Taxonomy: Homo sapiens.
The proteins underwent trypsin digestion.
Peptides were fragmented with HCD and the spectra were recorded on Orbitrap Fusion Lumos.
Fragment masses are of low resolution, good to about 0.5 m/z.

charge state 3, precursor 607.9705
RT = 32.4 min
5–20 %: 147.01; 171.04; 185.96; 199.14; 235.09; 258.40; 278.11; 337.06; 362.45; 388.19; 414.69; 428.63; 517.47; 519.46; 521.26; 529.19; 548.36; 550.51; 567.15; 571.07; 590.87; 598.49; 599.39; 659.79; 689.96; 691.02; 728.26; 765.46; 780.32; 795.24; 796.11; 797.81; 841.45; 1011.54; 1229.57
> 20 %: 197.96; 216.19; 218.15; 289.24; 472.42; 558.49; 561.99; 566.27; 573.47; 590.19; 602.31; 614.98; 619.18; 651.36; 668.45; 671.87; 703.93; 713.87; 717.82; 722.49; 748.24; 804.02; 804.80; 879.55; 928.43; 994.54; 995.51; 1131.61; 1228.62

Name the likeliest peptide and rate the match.
SKYNTPHDMFNVVAAK (0.99)

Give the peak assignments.
147.01: y(1)
216.19: b(2)
218.15: y(2)
289.24: y(3)
388.19: y(4)
414.69: b(7)²⁺
472.42: b(8)²⁺
566.27: y(10)²⁺ or a(5)
614.98: y(11)²⁺
668.45: b(11)²⁺
717.82: b(12)²⁺
722.49: y(13)²⁺
804.02: y(14)²⁺
879.55: y(8)
994.54: y(9)
995.51: y(9) iso1
1131.61: y(10)
1228.62: y(11)
1229.57: y(11) iso1